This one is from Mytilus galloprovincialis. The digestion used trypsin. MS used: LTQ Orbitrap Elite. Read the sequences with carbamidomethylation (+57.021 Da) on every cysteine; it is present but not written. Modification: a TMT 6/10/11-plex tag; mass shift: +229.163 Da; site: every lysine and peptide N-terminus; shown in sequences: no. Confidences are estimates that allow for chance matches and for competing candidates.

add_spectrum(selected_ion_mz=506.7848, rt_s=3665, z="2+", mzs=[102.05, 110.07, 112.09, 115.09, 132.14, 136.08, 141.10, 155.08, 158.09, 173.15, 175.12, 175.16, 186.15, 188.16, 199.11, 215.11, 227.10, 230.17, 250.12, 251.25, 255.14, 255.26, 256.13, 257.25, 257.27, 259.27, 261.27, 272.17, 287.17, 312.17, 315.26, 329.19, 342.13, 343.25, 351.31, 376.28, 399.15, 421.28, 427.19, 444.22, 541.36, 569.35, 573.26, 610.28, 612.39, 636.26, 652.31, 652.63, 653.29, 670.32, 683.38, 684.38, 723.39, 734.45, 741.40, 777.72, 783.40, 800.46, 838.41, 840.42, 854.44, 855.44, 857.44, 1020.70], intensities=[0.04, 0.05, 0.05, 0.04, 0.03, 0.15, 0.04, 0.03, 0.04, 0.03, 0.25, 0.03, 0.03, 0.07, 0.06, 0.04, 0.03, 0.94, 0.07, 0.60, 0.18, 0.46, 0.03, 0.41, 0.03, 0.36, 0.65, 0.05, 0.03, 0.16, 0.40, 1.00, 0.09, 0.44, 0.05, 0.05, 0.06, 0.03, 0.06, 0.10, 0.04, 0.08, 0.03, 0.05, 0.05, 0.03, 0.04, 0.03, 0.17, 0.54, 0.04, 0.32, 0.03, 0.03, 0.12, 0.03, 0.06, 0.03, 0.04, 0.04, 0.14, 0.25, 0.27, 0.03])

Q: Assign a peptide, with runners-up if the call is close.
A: IPEDGPR
Chance of being right: 99%

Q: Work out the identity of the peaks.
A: 175.12 (y1); 272.17 (y2); 329.19 (y3); 444.22 (y4); 573.26 (y5); 670.32 (y6); 343.25 (b1); 569.35 (b3); 684.38 (b4); 741.40 (b5); 158.09 (y1-NH3); 255.14 (y2-NH3); 312.17 (y3-NH3); 427.19 (y4-NH3); 652.31 (y6-H2O); 653.29 (y6-NH3); 723.39 (b5-H2O); 315.26 (a1); 541.36 (a3); 155.08 (int(GP)); 199.11 (int(PE-CO)); 227.10 (int(PE)); 342.13 (int(PED)); 399.15 (int(PEDG)); 102.05 (imm E); 112.09 (imm R-NH3); 230.17 (cleaved tag)